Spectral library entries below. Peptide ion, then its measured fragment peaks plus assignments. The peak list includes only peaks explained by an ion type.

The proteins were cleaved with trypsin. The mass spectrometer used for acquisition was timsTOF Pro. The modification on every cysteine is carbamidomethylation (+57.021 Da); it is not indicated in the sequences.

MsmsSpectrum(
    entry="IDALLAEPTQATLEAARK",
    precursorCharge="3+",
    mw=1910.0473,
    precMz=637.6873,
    ms2={
    229.119: (0.09, "b(2)"),
    300.158: (0.10, "b(3)"),
    544.810: (0.11, "y(10) 2+"),
    574.331: (0.08, "y(5)"),
    584.815: (0.08, "y(11)-NH3 2+"),
    593.329: (1.00, "y(11) 2+"),
    657.854: (0.22, "y(12) 2+"),
    687.408: (0.16, "y(6)"),
    749.910: (0.59, "y(14) 2+"),
    788.462: (0.16, "y(7)"),
    842.471: (0.12, "y(8)-NH3"),
    859.498: (0.35, "y(8)"),
    987.547: (0.10, "y(9)"),
    1070.594: (0.07, "y(10)-H2O"),
    1185.649: (0.29, "y(11)"),
    1296.679: (0.26, "y(12)-H2O"),
    1314.688: (0.08, "y(12)"),
    1368.707: (0.22, "y(13)-NH3"),
    1385.737: (0.98, "y(13)"),
    1594.871: (0.24, "y(15)-NH3")
}
)
Conf.: 99%